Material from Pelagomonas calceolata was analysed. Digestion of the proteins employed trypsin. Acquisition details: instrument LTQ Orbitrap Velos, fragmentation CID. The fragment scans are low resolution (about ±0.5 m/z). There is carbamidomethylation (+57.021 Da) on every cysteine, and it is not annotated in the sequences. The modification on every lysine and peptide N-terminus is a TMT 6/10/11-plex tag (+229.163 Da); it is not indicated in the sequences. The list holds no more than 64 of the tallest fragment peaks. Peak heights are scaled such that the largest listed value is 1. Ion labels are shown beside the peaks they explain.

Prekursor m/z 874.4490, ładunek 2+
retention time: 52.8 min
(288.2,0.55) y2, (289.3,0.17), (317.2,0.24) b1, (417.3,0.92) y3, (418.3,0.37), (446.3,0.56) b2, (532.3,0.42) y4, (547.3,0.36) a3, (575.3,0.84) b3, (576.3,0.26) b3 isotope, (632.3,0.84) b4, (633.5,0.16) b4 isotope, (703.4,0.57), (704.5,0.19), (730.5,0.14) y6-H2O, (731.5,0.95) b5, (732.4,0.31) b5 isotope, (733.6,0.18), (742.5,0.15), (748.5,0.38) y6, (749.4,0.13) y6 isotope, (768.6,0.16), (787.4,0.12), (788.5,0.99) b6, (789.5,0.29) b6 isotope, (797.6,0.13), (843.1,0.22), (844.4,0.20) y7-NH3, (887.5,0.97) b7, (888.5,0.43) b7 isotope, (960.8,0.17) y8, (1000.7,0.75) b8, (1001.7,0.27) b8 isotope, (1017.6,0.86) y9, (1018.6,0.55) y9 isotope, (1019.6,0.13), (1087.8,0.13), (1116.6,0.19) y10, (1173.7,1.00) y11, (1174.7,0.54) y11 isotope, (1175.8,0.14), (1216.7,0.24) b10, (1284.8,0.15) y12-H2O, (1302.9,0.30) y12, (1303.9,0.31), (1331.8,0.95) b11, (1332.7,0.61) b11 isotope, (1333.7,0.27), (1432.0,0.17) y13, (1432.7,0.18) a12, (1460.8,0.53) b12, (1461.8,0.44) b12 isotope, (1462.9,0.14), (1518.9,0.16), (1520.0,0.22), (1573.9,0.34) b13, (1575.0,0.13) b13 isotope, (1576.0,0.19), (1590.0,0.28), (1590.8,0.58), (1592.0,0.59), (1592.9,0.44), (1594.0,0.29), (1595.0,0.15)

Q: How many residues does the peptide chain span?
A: It contains 14 residues.

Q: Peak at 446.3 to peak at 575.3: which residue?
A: Subtraction gives 129.0, which matches the residue mass of glutamate (E) (129.0).

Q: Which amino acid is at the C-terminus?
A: R, that is, arginine.

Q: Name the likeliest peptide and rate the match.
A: SEEGVGVLSEDELR
Estimated confidence: 0.99

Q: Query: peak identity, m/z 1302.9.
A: The ion y12 accounts for m/z 1302.9: the last 12 residues (EGVGVLSEDELR), charge 1+.